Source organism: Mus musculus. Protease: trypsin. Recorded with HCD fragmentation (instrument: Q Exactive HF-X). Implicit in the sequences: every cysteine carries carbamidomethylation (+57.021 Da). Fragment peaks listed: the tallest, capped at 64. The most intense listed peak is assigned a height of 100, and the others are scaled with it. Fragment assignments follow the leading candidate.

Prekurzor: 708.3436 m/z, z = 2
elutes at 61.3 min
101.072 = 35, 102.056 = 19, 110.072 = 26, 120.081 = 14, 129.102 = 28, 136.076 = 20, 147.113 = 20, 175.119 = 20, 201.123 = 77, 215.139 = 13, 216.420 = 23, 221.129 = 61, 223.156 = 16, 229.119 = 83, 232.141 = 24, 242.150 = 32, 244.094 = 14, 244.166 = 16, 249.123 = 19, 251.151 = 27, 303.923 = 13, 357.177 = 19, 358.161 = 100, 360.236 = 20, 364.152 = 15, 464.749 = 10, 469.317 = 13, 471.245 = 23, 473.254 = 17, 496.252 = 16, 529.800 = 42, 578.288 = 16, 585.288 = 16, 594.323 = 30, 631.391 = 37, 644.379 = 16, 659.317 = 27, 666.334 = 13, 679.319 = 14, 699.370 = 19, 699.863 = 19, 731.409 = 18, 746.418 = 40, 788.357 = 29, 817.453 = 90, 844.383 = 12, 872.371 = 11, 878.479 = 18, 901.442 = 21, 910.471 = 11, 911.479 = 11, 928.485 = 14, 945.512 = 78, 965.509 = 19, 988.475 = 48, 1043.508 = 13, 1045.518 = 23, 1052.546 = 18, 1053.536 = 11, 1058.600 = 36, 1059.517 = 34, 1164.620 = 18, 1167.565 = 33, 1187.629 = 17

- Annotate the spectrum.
  b2 (229.119) | a2 (201.123) | y8 (988.475) | imm. Q (101.072) | y9 (1059.517) | y6 (788.357) | y5 (659.317) | y7 (901.442) | y1 (175.119) | imm. Y (136.076) | b3 (357.177) | imm. E (102.056) | y10-H2O^2 (585.288) | y4 (496.252)

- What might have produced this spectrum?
  IDQASLEYSYAR, 0.99
Likely also present: DLELQADSAIKGR [z=2] - y2 (232.141) | b3 (358.161) | y3 (360.236) | b4 (471.245) | y6 (631.391) | y7 (746.418) | y8 (817.453) | y9 (945.512) | y10 (1058.600)